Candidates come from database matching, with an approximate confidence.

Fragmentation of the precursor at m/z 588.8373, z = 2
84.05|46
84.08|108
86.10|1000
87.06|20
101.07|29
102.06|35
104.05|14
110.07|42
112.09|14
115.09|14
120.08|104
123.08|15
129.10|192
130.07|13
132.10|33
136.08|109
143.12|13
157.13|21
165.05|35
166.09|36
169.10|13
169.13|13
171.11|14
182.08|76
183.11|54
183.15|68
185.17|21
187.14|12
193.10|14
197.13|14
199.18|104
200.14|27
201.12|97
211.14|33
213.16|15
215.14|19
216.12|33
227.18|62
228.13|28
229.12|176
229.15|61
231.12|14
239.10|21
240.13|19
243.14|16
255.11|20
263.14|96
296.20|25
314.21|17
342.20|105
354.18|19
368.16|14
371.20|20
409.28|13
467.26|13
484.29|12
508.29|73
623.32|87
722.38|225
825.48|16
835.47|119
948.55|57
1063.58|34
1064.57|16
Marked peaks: 182.08 -> y1 +Y | 239.10 -> y2 +G | 508.29 -> y4 +RI | 623.32 -> y5 +D | 722.38 -> y6 +V | 835.47 -> y7 +L | 948.55 -> y8 +L | 1063.58 -> y9 +D | 229.12 -> b2 +LD | 342.20 -> b3 +L | 201.12 -> a2 | 314.21 -> a3 | 143.12 -> IG-CO internal | 171.11 -> IG internal | 185.17 -> LV-CO internal | 199.18 -> LL-CO internal | 213.16 -> LV internal | 227.18 -> LL internal | 484.29 -> LVDR internal | 86.10 -> L/I immonium | 112.09 -> R-NH3 immonium | 136.08 -> Y immonium
Top hit: LDLLVDRIGY - 99%
Modified residues: none
Calculated mass: 1175.6550 Da
Error: +4.3 ppm
Explained intensity: 63%
Protein: Uncharacterized protein (NITMOv2_4858, A0A0K2GJV9)
Organism: Nitrospira moscoviensis
Observed mass: 1175.660 Da
Stretches of unproven order: R7-I8

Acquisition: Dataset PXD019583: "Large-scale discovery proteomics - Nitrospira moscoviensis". Species of origin: Nitrospira moscoviensis. Experimental condition: strain: M-1; genome: NZ_CP011801.1; material: cells; medium: NOB mineral salts medium with nitrite; setting: membrane bioreactor, steady state; extract: membrane protein fraction (DDM solubilised). The peptides result from digestion with chymotrypsin. Instrument: Q Exactive.